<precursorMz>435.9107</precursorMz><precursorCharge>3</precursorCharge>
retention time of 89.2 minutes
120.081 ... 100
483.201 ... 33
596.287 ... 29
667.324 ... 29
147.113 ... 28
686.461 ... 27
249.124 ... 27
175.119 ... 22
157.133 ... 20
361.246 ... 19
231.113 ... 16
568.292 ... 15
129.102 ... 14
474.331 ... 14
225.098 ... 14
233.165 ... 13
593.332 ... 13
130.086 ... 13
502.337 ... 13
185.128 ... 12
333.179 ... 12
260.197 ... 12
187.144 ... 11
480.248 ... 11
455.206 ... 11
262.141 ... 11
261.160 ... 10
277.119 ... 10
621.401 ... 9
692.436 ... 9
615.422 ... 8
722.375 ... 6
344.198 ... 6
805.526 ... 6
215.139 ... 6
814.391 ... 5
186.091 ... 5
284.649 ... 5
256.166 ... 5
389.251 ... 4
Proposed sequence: EFSHIAFLTIK
Confidence: firm, 99%
Could also be: -
PTMs: none
Elemental formula: C63H96N14O16
Theoretical neutral mass: 1304.7129 Da
Mass error: -2.0 ppm
Intensity explained: 70%
Backbone bonds with an ion: 8 of 10
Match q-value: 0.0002
Source protein: Lysosomal protective protein (CTSA, P10619)
Protein's organism: Homo sapiens
Ions assigned:
mz,ion
120.08,imm(F)
129.10,y1-H2O
130.09,y1-NH3
147.11,y1
157.13,internal IA-CO
185.13,internal IA
187.14,internal LT-CO
215.14,internal LT
225.10,internal SH
233.17,internal FL-CO
249.12,a2
260.20,y2
261.16,internal FL
277.12,b2
361.25,y3
474.33,y4
483.20,b4-H2O
596.29,b5-H2O
621.40,y5
667.32,b6-H2O
692.44,y6
805.53,y7
814.39,b7-H2O

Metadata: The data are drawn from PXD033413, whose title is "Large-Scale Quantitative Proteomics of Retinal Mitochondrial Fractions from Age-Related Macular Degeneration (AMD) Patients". Sample from Homo sapiens. Experimental condition: material: retinal pigment epithelium, organelle-enriched fraction; clinical group: no AMD (Minnesota Grading System stage 1). The protein sample was treated with trypsin for digestion. These spectra were measured on Orbitrap Fusion Lumos.